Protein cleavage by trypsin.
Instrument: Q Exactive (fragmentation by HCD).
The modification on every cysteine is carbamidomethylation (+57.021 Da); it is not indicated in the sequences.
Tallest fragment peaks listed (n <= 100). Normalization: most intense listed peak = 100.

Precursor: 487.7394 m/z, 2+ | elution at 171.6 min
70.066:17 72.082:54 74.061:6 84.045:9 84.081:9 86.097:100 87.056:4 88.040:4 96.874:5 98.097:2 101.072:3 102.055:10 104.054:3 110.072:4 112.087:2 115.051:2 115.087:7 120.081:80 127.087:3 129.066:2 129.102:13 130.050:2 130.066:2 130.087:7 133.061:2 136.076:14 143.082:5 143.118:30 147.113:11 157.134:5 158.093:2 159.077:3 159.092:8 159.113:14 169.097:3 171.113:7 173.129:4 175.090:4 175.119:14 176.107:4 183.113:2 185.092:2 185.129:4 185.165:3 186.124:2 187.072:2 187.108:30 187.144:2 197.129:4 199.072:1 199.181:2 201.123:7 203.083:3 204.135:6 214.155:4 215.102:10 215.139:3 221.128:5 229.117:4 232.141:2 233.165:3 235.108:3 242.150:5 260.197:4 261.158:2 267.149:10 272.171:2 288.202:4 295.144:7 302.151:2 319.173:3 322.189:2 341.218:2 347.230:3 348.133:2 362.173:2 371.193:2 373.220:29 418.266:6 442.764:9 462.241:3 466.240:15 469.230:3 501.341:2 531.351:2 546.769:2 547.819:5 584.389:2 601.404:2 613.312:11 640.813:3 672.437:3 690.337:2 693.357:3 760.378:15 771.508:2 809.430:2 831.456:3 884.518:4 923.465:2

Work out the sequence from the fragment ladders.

Precursor m/z 487.7394 at 2+ works out to 973.464 Da neutral mass.

The y series is read from the C-terminus and starts from water plus a proton (19.018):
y1 175.119: +156.101 = R
y2 232.141: +57.022 = G
y3 319.173: +87.032 = S
y4 466.240: +147.067 = F
y5 613.312: +147.072 = F
y6 760.378: +147.066 = F
Whole peptide (MH+) minus the last y ion: 214.09 = a mass that would fit D + V

b ions: N-terminus first, starting mass one proton (1.007):
b2 215.102: +214.095 = a mass that would fit D + V
b3 362.173: +147.071 = F

Putting the steps together: [214.095 Da]FFFSGR. This is not a full sequence.

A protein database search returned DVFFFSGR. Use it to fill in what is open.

DV accounts for the 214.095 gap (calc. 214.095).
The peptide's calculated mass is 973.466 Da.

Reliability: 0.99
Peak labels:
- 72.08: imm V
- 88.04: a1
- 112.09: imm R-NH3
- 120.08: imm F
- 158.09: y1-NH3
- 175.12: y1
- 187.11: a2
- 215.10: b2
- 232.14: y2
- 302.15: y3-NH3
- 319.17: y3
- 362.17: b3
- 466.24: y4
- 613.31: y5
- 760.38: y6